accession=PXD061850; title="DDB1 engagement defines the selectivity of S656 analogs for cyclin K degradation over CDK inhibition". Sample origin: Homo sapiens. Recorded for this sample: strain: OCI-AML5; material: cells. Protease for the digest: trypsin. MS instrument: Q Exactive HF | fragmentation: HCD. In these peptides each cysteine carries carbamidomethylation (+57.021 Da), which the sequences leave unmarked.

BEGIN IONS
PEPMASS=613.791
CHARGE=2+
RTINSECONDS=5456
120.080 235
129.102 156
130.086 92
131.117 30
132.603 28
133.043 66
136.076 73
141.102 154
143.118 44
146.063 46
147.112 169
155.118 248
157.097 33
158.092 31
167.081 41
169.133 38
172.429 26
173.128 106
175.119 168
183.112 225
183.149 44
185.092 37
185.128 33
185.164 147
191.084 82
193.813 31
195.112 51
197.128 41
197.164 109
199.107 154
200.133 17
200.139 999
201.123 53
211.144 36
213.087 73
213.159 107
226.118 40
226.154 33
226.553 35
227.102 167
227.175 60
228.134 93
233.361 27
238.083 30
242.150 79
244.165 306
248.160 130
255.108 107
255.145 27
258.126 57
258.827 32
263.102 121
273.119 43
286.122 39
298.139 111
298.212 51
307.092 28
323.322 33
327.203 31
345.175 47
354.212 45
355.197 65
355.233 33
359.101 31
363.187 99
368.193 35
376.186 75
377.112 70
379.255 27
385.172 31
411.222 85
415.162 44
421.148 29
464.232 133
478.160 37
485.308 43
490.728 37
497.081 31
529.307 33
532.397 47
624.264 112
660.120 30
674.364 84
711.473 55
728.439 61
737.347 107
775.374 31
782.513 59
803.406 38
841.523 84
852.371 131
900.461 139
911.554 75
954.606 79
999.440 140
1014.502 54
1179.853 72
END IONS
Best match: NIFDLCTDTK
Est. probability: 0.99
Competing matches: none close
Formula: C52H83N13O19S | Share of listed intensity explained: 36% | Backbone bonds with an ion: 8 of 9 | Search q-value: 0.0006 | Protein match: DDB1- and CUL4-associated factor 1 (DCAF1, Q9Y4B6) | Protein positions: 1353-1362 | Observed mass: 1225.567 Da | Order not shown by the fragments: N1-I2
Peak labels:
- Imm-F, 120.080
- y1-H2O, 129.102
- y1-NH3, 130.086
- Imm-C(cam), 133.043
- y1, 147.112
- a2, 200.139
- b2, 228.134
- y2, 248.160
- y3-H2O, 345.175
- CTD-H2O internal, 359.101
- y3, 363.187
- IFD internal, 376.186
- CTD internal, 377.112
- y4, 464.232
- CTDT internal, 478.160
- y5, 624.264
- y6, 737.347
- y7, 852.371
- y8, 999.440